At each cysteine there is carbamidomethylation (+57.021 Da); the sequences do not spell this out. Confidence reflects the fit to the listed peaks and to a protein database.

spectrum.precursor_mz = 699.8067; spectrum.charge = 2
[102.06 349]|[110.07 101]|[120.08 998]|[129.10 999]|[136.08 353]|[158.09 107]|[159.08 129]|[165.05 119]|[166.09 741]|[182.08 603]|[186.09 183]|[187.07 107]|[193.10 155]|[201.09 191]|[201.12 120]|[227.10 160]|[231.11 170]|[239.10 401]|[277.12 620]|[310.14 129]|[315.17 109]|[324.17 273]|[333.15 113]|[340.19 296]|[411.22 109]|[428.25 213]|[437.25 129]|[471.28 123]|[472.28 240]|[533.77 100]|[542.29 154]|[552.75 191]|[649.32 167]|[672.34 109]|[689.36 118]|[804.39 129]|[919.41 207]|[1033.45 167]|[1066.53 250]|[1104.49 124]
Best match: DAKINFDDNAEF
Match probability: 0.90
Other contenders: none
Modifications: none
Explained intensity: 50%
Bond coverage: 10 of 11
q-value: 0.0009
Fragment assignments: y1 166.09; b2 187.07; b3 315.17; b4 428.25; b5 542.29; b6 689.36; b7 804.39; b8 919.41; b9 1033.45; b10 1104.49; b10 2+ 552.75; y2-H2O 277.12; b4-NH3 411.22; b6-NH3 672.34; a2 159.08; int NA-CO 158.09; int NA 186.09; int AE 201.09; immonium E 102.06; immonium F 120.08

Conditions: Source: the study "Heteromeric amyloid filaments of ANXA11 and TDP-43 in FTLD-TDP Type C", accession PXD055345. Biological source: Homo sapiens. Sample conditions: material: prefrontal cortex, sarkosyl-insoluble filament extract; clinical group: FTLD-TDP type C; extract: sarkosyl-insoluble, chymotrypsin digest; fraction: 1. Proteolysis was carried out with chymotrypsin. The instrument in this experiment was Q Exactive Plus; ions were fragmented by HCD.